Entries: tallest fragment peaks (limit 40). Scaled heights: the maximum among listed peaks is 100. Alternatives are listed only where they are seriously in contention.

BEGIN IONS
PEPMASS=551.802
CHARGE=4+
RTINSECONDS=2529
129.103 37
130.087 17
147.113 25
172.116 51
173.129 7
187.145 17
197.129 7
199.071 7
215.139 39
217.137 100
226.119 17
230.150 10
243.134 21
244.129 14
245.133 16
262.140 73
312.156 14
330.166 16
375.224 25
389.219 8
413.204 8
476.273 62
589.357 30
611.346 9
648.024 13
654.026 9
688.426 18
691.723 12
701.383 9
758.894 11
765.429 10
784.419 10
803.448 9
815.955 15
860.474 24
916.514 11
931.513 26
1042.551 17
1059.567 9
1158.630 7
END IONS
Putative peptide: MIESLTKDKVQAGDVITIDK
Match probability: 0.99
Modified residues: none | Molecular formula: C95H166N24O33S | Calculated monoisotopic mass: 2203.1770 Da | Matched intensity: 81% | From protein: RuvB-like 2 (RUVBL2, Q9Y230) | Residues whose order the peaks leave open: E3-L5, K7-K9, G13-D14
Interpreted peaks: 129.10 y1-H2O, 130.09 y1-NH3, 147.11 y1, 187.15 int(LT-CO), 197.13 int(LT-H2O), 215.14 int(LT), 217.14 a2, 230.15 int(TK), 243.13 int(IE), 244.13 y2-H2O, 245.13 b2, 262.14 y2, 312.16 int(IES-H2O), 330.17 int(IES), 375.22 y3, 476.27 y4, 589.36 y5, 654.03 y18+++, 688.43 y6, 691.72 y19+++, 758.89 b14++, 765.43 y14++, 815.96 y15++, 860.47 y8, 931.51 y9, 1042.55 y10-NH3, 1059.57 y10, 1158.63 y11

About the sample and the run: Sample species: Homo sapiens. The protein sample was treated with trypsin for digestion. The spectra were recorded with HCD fragmentation.